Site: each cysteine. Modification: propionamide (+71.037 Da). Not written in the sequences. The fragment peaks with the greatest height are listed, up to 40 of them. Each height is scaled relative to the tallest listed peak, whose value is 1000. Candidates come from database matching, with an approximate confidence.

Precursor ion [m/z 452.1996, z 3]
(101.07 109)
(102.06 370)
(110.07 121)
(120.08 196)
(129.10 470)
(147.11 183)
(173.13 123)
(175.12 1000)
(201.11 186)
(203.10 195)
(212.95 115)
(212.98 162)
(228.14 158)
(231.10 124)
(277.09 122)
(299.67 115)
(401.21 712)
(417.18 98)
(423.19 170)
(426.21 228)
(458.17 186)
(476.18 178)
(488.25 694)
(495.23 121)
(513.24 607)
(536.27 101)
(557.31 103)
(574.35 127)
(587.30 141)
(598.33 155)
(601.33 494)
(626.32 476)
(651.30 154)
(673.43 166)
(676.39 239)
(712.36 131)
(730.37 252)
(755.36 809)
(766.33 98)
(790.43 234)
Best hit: QAEM[+15.9949]LDDLM[+15.9949]EK, probability 0.90
Modified residues: oxidation on M4 and oxidation on M9; Elemental formula: C54H91N13O23S2; Calculated mass: 1353.5792 Da; Matched intensity: 21%; Bonds covered: 6 of 10; From protein: Adenylate kinase 2, mitochondrial (AK2, P08166); Position in protein: 109-119; Neutral mass: 1353.577 Da; Residues the ladder does not order: Q1-M4, M9-E10
Peak assignments:
(101.07 109) "a(1)"
(102.06 370) "imm(E)"
(110.07 121) "unassigned"
(120.08 196) "unassigned"
(129.10 470) "y(1)-H2O"
(147.11 183) "y(1)"
(173.13 123) "unassigned"
(175.12 1000) "unassigned"
(201.11 186) "unassigned"
(203.10 195) "unassigned"
(212.95 115) "unassigned"
(212.98 162) "unassigned"
(228.14 158) "unassigned"
(231.10 124) "unassigned"
(277.09 122) "unassigned"
(299.67 115) "unassigned"
(401.21 712) "unassigned"
(417.18 98) "unassigned"
(423.19 170) "y(3)"
(426.21 228) "unassigned"
(458.17 186) "b(4)-H2O"
(476.18 178) "b(4)"
(488.25 694) "unassigned"
(495.23 121) "unassigned"
(513.24 607) "unassigned"
(536.27 101) "y(4)"
(557.31 103) "unassigned"
(574.35 127) "unassigned"
(587.30 141) "y(5)-CH4SO"
(598.33 155) "unassigned"
(601.33 494) "unassigned"
(626.32 476) "unassigned"
(651.30 154) "y(5)"
(673.43 166) "unassigned"
(676.39 239) "unassigned"
(712.36 131) "unassigned"
(730.37 252) "unassigned"
(755.36 809) "unassigned"
(766.33 98) "y(6)"
(790.43 234) "unassigned"
Apparently also in the isolation window: RPGDSLELSPER, charge 3, m/z 452.57; its peaks: y(1) 175.12, y(3) 401.21, b(4) 426.21, y(4) 488.25, b(5) 513.24, y(5) 601.33, b(6) 626.32, y(6) 730.37, b(7) 755.36

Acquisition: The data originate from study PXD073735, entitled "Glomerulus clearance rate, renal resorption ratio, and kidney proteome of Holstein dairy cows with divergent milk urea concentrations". The biological source of the sample is Bos taurus. The digest was prepared with trypsin. MS used: Q Exactive HF.